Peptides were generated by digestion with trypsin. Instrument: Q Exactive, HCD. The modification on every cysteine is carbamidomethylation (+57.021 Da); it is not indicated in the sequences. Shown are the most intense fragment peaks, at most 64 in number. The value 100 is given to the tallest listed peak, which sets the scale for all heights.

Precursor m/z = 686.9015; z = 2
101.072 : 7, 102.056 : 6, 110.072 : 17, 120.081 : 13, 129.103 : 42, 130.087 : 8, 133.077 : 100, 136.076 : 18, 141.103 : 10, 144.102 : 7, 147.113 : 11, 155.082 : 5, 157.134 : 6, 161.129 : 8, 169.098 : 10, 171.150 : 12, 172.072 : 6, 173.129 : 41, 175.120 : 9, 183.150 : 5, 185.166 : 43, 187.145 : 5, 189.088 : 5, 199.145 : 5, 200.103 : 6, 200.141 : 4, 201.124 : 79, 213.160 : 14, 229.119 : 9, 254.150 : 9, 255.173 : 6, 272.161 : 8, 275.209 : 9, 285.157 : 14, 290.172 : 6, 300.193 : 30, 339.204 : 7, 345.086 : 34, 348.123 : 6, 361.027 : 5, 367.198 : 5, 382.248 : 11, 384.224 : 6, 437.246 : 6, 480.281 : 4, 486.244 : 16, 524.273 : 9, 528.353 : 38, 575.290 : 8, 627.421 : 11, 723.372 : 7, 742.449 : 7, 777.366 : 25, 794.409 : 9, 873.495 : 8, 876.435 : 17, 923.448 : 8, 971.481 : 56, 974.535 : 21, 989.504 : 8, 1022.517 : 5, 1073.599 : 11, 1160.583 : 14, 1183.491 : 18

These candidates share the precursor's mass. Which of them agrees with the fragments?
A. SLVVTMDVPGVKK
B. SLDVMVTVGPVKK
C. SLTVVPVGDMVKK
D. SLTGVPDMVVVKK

Which one? A, SLVVTMDVPGVKK. Matched b and y ions stand at 11 for A, 5 for B, 5 for C and 3 for D.

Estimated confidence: firm, 99%
Fragment matches:
| m/z | ion |
|---|---|
| 129.10 | y1-H2O |
| 130.09 | y1-NH3 |
| 147.11 | y1 |
| 173.13 | a2 |
| 201.12 | b2 |
| 254.15 | internal-VPG |
| 275.21 | y2 |
| 300.19 | b3 |
| 348.12 | internal-TMD |
| 382.25 | internal-PGVK |
| 437.25 | y8++ |
| 528.35 | y5 |
| 627.42 | y6 |
| 742.45 | y7 |
| 873.50 | y8 |
| 974.54 | y9 |
| 1073.60 | y10 |